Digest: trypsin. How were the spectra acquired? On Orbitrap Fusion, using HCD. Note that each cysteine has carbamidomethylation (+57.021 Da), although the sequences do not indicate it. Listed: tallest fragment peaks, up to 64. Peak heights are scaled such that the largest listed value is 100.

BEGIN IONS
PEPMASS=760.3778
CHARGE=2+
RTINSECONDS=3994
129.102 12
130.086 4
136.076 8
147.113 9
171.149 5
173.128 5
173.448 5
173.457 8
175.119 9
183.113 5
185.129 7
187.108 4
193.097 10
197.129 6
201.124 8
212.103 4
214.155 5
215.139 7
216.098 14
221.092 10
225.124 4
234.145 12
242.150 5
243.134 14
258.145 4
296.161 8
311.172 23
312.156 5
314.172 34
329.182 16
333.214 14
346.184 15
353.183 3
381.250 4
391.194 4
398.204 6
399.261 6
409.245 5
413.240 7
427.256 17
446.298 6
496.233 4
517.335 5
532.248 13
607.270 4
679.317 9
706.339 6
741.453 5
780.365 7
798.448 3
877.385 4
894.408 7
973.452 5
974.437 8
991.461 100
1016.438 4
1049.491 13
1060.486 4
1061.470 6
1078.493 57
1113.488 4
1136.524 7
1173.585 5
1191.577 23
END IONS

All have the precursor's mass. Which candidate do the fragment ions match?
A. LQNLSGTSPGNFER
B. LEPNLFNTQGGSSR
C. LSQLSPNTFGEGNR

Selected: C, LSQLSPNTFGEGNR.

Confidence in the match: 0.99
Interpreted peaks:
  991.461 y9
  1078.493 y10
  1191.577 y11
  311.172 b3-H2O
  329.182 b3
  346.184 y3
  216.098 int(SQ)
  532.248 y5
  679.317 y6
  175.119 y1
  974.437 y9-NH3
  201.124 b2
  780.365 y7
  894.408 y8
  1061.470 y10-NH3
  312.156 b3-NH3
  183.113 b2-H2O
  214.155 int(QL-CO)
  242.150 int(QL)
  973.452 y9-H2O
  173.128 a2
  1060.486 y10-H2O
  212.103 int(PN)
  496.233 y9(2+)
  877.385 y8-NH3